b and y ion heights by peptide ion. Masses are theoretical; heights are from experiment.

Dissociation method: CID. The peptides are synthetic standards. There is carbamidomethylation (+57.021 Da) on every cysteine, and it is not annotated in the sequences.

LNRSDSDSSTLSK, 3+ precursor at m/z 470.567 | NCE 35
147.113 2 y1
228.134 6 b2
234.145 12 y2
293.651 38 b5²⁺
311.674 12 y6²⁺
337.167 17 b6²⁺
347.229 15 y3
369.187 8 y7²⁺
384.235 6 b3
394.680 100 b7²⁺
412.703 10 y8²⁺
438.196 33 b8²⁺
448.277 40 y4
481.712 8 b9²⁺
513.733 6 y10²⁺
532.236 4 b10²⁺
535.309 62 y5
586.294 33 b5
588.778 4 b11²⁺
591.784 19 y11²⁺
622.341 88 y6
632.294 4 b12²⁺
648.805 75 y12²⁺
673.326 17 b6
737.368 27 y7
788.353 15 b7
824.400 10 y8
875.385 2 b8

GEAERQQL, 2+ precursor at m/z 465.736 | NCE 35
260.160 13 y2
336.159 35 b6²⁺
387.151 9 b4
388.219 17 y3
400.188 100 b7²⁺
544.320 13 y4
671.311 9 b6
744.400 26 y6
799.369 4 b7

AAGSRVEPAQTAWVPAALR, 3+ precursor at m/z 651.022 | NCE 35
264.169 3 y5²⁺
288.203 2 y2
313.703 1 y6²⁺
359.240 2 y3
406.742 5 y7²⁺
420.222 2 b9²⁺
430.277 2 y4
442.261 2 y8²⁺
484.251 13 b10²⁺
492.785 4 y9²⁺
527.330 80 y5
534.775 25 b11²⁺
542.305 1 b6
556.814 7 y10²⁺
570.294 99 b12²⁺
626.398 36 y6
640.859 10 y12²⁺
663.333 36 b13²⁺
671.347 9 b7
705.380 5 y13²⁺
712.868 100 b14²⁺
754.915 1 y14²⁺
761.394 2 b15²⁺
768.400 2 b8
796.913 2 b16²⁺
812.478 90 y7
832.965 4 y15²⁺
839.437 6 b9
876.481 2 y16²⁺
883.515 11 y8
967.496 5 b10
984.562 5 y9
1068.543 2 b11
1139.580 5 b12

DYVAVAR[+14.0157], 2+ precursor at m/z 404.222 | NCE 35
189.135 9 y1
260.172 15 y2
265.176 4 y5²⁺
279.098 64 b2
346.708 4 y6²⁺
359.240 24 y3
378.166 64 b3
430.277 100 y4
449.203 20 b4
529.346 95 y5
548.271 18 b5
619.309 3 b6

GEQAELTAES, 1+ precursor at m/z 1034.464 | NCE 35
515.210 2 b5
628.294 10 b6
729.341 20 b7
800.378 41 b8
929.421 100 b9

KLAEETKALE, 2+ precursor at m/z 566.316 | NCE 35
242.186 11 b2
261.145 19 y2
313.223 13 b3
332.182 4 y3
400.729 3 b7²⁺
436.248 10 b8²⁺
442.266 15 b4
445.727 2 y8²⁺
460.277 20 y4
492.790 100 b9²⁺
502.269 47 y9²⁺
561.324 2 y5
571.309 8 b5
672.356 29 b6
690.367 21 y6
800.451 40 b7
819.409 19 y7
871.488 27 b8
890.447 69 y8
984.572 11 b9
1003.531 51 y9

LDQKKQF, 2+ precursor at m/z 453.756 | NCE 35
166.086 13 y1
243.140 2 b4²⁺
294.145 6 y2
357.177 2 b3
371.216 8 b6²⁺
397.214 100 y6²⁺
422.240 2 y3
550.335 2 y4
613.367 1 b5
741.425 10 b6
793.420 9 y6

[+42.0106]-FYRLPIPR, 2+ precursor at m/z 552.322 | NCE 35
175.119 14 y1
241.658 2 y4²⁺
272.172 25 y2
298.200 2 y5²⁺
311.671 2 b4²⁺
353.150 8 b2
360.197 2 b5²⁺
376.250 5 y6²⁺
385.256 5 y3
416.739 8 b6²⁺
457.782 18 y7²⁺
465.266 6 b7²⁺
482.309 100 y4
509.251 47 b3
595.393 69 y5
622.335 16 b4
719.388 6 b5
751.494 2 y6
832.472 98 b6
914.557 2 y7
929.524 20 b7

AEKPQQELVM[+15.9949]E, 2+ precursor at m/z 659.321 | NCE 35
201.087 3 b2
277.650 4 b5²⁺
295.096 74 y2
329.182 8 b3
394.164 24 y3
426.235 2 b4
507.248 17 y4
512.277 6 b9²⁺
554.293 16 b5
559.282 37 y9²⁺
585.795 70 b10²⁺
623.803 8 y10²⁺
636.291 21 y5
682.352 14 b6
764.349 8 y6
811.394 21 b7
892.408 2 y7
924.479 36 b8
989.461 76 y8
1023.547 100 b9
1117.556 6 y9
1170.582 4 b10